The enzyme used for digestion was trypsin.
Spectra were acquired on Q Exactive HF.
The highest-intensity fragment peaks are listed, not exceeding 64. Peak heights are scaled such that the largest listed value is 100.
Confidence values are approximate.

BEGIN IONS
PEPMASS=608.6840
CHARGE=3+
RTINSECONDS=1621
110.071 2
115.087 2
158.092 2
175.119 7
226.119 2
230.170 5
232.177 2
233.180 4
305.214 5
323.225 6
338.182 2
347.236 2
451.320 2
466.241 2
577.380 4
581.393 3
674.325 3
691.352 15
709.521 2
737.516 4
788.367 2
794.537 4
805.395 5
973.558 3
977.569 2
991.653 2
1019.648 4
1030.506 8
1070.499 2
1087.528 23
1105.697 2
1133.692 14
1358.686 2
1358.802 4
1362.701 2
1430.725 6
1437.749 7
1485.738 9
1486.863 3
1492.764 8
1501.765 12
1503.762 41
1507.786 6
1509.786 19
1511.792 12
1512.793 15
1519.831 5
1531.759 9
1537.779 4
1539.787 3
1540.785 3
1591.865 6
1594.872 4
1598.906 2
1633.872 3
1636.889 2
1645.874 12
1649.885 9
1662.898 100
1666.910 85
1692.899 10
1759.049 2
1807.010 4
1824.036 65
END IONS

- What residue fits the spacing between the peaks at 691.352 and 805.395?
  Spacing 114.043 -> asparagine (N), residue mass 114.043.

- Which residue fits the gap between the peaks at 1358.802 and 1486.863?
  That is a gap of 128.061, so it matches glutamine (Q) (residue mass 128.059).

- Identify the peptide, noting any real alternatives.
  [TMTpro]-K[TMTpro]GPQNPQQYR, almost certain

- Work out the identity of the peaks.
  158.09 → y1-NH3+
175.12 → y1+
305.21 → intact tag
338.18 → y2+
466.24 → y3+
674.33 → y5-NH3+
691.35 → y5+
709.52 → a1+
737.52 → b1+
788.37 → y6-NH3+
794.54 → b2+
805.40 → y6+
991.65 → a4+
1019.65 → b4+
1030.51 → y8+
1070.50 → y9-NH3+
1087.53 → y9+
1105.70 → a5+
1133.69 → b5+
1358.80 → b7+
1486.86 → b8+
1824.04 → precursor+

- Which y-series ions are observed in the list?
  y1, y2, y3, y5, y6, y8 and y9.